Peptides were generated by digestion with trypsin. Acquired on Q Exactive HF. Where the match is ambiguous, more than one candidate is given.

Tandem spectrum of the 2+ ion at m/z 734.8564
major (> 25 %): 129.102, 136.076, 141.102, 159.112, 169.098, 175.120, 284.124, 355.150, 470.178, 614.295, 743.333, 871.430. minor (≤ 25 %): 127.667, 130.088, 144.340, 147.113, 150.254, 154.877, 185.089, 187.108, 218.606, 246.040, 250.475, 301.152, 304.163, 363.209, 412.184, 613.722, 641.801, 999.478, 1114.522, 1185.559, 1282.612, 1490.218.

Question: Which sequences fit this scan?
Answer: SVPADQKEFYER
P(correct): 0.99

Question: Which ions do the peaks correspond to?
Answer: 136.076 imm Y, 159.112 a2, 169.098 b2-H2O, 175.120 y1, 187.108 b2, 284.124 int. PAD, 304.163 y2, 412.184 int. PADQ, 614.295 y4, 641.801 y10++, 743.333 y5, 871.430 y6, 1114.522 y8, 1185.559 y9, 1282.612 y10

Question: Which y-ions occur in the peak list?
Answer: y1, y2, y4, y5, y6, y8, y9 and y10.

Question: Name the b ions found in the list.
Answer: b2.

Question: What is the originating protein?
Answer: Probable mannosyl-oligosaccharide alpha-1,2-mannosidase 1B (mns1B, A1D1W1, Neosartorya fischeri), residues 375 to 386; it is shared, with other genes numbering 1.